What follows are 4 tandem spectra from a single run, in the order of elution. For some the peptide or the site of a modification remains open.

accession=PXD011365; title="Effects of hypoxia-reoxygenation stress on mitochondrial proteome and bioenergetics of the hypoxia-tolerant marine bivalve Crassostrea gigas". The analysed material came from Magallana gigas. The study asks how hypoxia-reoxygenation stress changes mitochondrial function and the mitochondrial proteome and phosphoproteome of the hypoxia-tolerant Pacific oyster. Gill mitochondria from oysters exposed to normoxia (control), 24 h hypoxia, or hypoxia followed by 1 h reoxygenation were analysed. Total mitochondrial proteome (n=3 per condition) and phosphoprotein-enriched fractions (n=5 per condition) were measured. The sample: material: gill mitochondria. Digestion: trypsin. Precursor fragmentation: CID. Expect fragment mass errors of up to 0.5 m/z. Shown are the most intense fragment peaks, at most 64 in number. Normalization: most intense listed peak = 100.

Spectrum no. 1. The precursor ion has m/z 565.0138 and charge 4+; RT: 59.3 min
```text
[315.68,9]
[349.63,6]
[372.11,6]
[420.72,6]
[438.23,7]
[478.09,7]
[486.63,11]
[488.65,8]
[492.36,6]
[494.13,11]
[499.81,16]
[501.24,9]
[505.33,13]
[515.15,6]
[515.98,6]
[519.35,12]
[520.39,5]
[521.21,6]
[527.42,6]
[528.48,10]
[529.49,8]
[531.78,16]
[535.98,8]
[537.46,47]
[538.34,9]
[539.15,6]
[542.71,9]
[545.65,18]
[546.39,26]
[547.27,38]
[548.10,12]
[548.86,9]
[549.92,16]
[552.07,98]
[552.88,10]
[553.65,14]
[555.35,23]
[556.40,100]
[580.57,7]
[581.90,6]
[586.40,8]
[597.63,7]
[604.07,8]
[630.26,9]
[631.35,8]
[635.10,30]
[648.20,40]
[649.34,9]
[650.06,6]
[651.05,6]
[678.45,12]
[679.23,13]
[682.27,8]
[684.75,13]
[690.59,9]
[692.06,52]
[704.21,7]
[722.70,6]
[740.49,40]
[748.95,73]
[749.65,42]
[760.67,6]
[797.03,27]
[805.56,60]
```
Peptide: TSQN[Deamidated]SELNNMQDLVEDYKK
Probability: 0.70
Other possibilities: TSQ[Deamidated]NSELNNMQDLVEDYKK (prob. 0.20)
The doubt is over which residue is modified.
Peak labels (best match): 501.24 is b5-H2O, 519.35 is b5, 520.39 is b5 isotope, 537.46 is y13 3+, 552.07 is b10-H2O 2+, 630.26 is b6-H2O, 635.10 is y10 2+, 690.59 is y17 3+, 692.06 is y11 2+, 748.95 is y12 2+, 805.56 is y13 2+

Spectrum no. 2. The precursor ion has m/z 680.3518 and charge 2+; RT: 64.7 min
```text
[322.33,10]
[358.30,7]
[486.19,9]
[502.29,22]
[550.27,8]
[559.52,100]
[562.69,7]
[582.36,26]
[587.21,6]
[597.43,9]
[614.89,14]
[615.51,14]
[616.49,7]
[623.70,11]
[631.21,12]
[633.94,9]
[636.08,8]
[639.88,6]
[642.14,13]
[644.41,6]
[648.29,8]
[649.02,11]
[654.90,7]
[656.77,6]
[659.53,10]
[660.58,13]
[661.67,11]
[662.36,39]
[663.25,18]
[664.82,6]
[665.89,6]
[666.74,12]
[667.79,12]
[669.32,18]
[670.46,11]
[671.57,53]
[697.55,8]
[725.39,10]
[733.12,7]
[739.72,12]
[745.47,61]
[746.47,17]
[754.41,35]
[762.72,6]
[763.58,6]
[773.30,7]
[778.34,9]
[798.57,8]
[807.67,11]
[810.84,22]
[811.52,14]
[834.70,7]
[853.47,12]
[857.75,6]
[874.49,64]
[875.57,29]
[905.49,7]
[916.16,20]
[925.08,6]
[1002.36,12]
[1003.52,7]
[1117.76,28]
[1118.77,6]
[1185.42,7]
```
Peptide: LEDKEYFLFR
Probability: 0.99
Specificity: one end was not made by the enzyme
Peak labels: 322.33 is y2, 358.30 is b3, 486.19 is b4, 559.52 is y8 2+, 582.36 is y4, 597.43 is b5-H2O, 671.57 is precursor-H2O 2+, 745.47 is y5, 746.47 is y5 isotope, 778.34 is b6, 874.49 is y6, 875.57 is y6 isotope, 1002.36 is y7, 1003.52 is y7 isotope, 1117.76 is y8, 1118.77 is y8 isotope, 1185.42 is b9

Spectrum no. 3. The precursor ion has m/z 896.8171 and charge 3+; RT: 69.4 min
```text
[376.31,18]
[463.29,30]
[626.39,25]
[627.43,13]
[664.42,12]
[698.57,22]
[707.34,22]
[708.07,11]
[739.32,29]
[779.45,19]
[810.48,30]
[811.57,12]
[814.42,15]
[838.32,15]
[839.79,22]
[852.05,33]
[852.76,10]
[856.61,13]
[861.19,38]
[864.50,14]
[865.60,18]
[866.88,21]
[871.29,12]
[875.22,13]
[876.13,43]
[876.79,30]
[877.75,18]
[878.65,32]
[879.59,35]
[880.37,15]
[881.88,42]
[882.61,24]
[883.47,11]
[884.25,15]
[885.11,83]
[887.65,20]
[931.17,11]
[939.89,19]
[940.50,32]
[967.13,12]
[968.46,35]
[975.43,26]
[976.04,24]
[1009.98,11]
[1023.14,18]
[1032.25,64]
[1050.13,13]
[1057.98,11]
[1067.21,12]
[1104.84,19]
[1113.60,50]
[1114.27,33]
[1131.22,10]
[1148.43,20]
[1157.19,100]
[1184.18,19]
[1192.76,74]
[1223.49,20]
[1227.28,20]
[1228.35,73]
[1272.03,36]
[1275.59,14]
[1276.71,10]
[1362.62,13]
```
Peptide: KLVQTPVQVYGLSGSYASALYSAASK
Probability: 0.90
Specificity: one end was not made by the enzyme
Peak labels: 376.31 is y4, 463.29 is y5, 626.39 is y6, 627.43 is y6 isotope, 698.57 is b13-H2O 2+, 707.34 is b13 2+, 739.32 is y7, 779.45 is b15 2+, 810.48 is y8, 811.57 is y8 isotope, 852.05 is b16-H2O 2+, 861.19 is b16 2+, 887.65 is b17-H2O 2+, 931.17 is b18-H2O 2+, 939.89 is b18 2+, 968.46 is y10, 975.43 is b19 2+, 1023.14 is b20-H2O 2+, 1032.25 is b20 2+, 1104.84 is b21-H2O 2+, 1113.60 is b21 2+, 1157.19 is b22 2+, 1192.76 is b23 2+, 1228.35 is b24 2+, 1272.03 is b25 2+, 1275.59 is y13, 1276.71 is y13 isotope, 1362.62 is y14

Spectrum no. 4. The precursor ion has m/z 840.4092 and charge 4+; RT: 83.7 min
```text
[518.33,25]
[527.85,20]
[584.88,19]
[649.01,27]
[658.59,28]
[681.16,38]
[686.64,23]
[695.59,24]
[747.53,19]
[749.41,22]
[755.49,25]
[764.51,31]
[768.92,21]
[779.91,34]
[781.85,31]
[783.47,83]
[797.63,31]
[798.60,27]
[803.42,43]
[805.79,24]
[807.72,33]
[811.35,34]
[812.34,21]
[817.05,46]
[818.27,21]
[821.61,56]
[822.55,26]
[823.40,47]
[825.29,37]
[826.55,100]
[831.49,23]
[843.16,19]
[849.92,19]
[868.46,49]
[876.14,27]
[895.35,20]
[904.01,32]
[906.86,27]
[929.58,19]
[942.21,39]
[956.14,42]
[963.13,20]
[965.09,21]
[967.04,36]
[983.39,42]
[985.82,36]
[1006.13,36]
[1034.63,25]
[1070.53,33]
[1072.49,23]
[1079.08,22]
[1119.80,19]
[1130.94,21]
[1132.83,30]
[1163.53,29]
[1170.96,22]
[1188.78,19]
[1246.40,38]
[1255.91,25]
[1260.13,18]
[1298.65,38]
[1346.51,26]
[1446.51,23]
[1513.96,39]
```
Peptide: MDMAISALFDGDLSKAEDVFYGLGFMMALAK isolated at M+1
Probability: 0.65
Peak labels: 781.85 is y14 2+, 811.35 is y7, 812.34 is y7 isotope, 868.46 is y8, 904.01 is y25 3+, 956.14 is b18 2+, 1079.08 is b20 2+, 1513.96 is b28 2+